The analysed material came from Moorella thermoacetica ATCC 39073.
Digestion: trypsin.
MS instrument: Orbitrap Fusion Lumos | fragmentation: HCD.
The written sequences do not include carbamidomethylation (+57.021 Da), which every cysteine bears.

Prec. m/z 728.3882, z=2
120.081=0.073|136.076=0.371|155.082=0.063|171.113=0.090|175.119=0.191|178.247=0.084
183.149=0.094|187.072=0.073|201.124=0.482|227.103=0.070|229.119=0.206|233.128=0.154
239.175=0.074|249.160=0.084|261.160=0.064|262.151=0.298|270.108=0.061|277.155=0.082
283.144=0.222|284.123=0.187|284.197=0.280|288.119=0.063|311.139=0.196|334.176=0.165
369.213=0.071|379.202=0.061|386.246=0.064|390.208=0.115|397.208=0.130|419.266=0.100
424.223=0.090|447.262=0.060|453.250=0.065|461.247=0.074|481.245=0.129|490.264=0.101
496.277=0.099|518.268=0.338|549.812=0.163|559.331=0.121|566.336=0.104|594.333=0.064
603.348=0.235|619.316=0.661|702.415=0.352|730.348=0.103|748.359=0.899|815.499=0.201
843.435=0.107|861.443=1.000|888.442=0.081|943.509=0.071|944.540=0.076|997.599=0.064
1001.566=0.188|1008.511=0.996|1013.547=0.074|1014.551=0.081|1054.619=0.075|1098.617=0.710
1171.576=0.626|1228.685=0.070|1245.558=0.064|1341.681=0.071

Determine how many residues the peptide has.
A total of 13 residues.

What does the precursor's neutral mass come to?
The calculation (m/z − 1.00728) × 2 returns 1454.762 Da.

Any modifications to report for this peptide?
No.

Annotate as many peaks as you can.
175.119 -> y1 +R | 262.151 -> y2 +S | 490.264 -> y4 +ID | 603.348 -> y5 +I | 702.415 -> y6 +V | 815.499 -> y7 +I | 944.540 -> y8 +E | 1001.566 -> y9 +G | 1098.617 -> y10 +P | 549.812 -> y10++ | 229.119 -> b2 +DL | 201.124 -> a2 | 284.123 -> internal EPG | 397.208 -> internal LEPG | 496.277 -> internal PGEIV

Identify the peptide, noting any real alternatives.
DLEPGEIVIIDSR 99%
Apparently also in the isolation window: LGIYFLETGASQR (2+, m/z 727.89): 171.113 -> b2 | 284.197 -> b3 | 390.208 -> y3 | 447.262 -> b4 | 461.247 -> y4 | 518.268 -> y5 | 594.333 -> b5 | 619.316 -> y6 | 748.359 -> y7 | 861.443 -> y8 | 1008.511 -> y9 | 1171.576 -> y10 | 1341.681 -> y12